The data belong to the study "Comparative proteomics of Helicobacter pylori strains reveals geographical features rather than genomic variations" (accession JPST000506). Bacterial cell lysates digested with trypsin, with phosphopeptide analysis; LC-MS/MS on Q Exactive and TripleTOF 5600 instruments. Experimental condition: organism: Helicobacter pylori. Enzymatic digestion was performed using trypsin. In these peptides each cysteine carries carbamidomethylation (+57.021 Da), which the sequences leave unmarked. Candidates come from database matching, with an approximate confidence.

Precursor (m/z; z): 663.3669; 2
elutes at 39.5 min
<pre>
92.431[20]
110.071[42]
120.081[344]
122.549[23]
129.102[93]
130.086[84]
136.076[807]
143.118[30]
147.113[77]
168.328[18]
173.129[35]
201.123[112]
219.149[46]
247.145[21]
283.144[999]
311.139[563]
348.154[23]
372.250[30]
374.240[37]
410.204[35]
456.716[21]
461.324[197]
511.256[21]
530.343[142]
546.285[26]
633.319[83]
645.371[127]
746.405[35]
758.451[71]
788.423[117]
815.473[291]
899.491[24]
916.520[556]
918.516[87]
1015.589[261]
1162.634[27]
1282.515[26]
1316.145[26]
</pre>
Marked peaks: 147.113 = y1; 530.343 = y4; 645.371 = y5; 758.451 = y6; 815.473 = y7; 916.520 = y8; 1015.589 = y9; 311.139 = b2; 410.204 = b3; 511.256 = b4; 129.102 = y1-H2O; 130.086 = y1-NH3; 899.491 = y8-NH3; 283.144 = a2; 173.129 = internal VT-CO; 201.123 = internal VT; 219.149 = internal FV-CO; 247.145 = internal FV; 120.081 = imm F; 136.076 = imm Y
Top candidate: YFVTGLDNLRK
Assignment confidence: very strong
PTMs: none
Chemical formula: C61H96N16O17
Theoretical neutral mass: 1324.7139 Da
Mass error: +4.0 ppm
Backbone bonds with an ion: 7 of 10
Protein: Large ribosomal subunit protein uL10 (rplJ, P56036)
Organism: Helicobacter pylori
Observed mass: 1324.719 Da
Order not shown by the fragments: Y1-F2, N8-R10